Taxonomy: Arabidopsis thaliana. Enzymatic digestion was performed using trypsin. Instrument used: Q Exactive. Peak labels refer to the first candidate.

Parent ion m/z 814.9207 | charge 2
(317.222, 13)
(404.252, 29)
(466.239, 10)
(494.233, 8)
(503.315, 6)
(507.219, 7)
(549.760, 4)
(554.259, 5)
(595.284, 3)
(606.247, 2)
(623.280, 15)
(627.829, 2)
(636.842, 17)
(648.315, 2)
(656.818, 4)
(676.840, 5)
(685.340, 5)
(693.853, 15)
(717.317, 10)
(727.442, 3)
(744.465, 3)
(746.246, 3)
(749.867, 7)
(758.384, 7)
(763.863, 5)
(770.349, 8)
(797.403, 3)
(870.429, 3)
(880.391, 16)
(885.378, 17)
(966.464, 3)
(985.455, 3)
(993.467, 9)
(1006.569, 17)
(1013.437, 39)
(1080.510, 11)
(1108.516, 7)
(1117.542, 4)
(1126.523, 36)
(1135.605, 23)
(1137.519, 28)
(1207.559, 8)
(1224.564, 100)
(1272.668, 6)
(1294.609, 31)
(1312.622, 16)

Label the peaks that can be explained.
317.22 (y3), 404.25 (y4), 494.23 (b4), 503.32 (y5), 507.22 (b8^2+), 595.28 (a5), 606.25 (b5-17), 623.28 (b5), 627.83 (y11-18^2+), 636.84 (y11^2+), 656.82 (b11^2+), 685.34 (y12-17^2+), 693.85 (y12^2+), 727.44 (y7-17), 744.47 (y7), 749.87 (y13-17^2+), 758.38 (y13^2+), 770.35 (b6), 885.38 (b7), 1006.57 (y9), 1013.44 (b8), 1108.52 (b9-18), 1126.52 (b9), 1135.61 (y10), 1207.56 (b10-18), 1272.67 (y11), 1294.61 (b11-18), 1312.62 (b11)

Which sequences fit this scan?
IENHEFDQLVSIGK
ID confidence: 0.99
Lower-ranked matches: none